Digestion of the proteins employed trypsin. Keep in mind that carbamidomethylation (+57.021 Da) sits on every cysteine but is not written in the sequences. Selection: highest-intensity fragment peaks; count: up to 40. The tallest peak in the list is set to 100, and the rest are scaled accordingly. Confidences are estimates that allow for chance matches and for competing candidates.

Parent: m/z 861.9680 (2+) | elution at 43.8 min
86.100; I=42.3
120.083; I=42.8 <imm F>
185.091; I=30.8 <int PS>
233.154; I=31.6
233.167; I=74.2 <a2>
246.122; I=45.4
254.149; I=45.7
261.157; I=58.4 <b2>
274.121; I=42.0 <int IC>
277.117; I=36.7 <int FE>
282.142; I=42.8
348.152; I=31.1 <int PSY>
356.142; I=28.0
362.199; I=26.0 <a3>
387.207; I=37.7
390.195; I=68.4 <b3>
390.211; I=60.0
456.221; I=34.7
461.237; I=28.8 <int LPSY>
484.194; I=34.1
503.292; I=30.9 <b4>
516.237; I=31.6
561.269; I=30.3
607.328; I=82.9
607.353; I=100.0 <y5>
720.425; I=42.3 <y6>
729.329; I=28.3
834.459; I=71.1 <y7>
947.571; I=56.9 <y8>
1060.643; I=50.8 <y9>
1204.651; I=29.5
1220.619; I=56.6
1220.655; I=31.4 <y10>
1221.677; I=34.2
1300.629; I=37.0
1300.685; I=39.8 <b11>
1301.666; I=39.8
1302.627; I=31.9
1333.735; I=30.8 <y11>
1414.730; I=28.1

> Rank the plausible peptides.
1. LFEICLLNLPSYIK (high, 99%)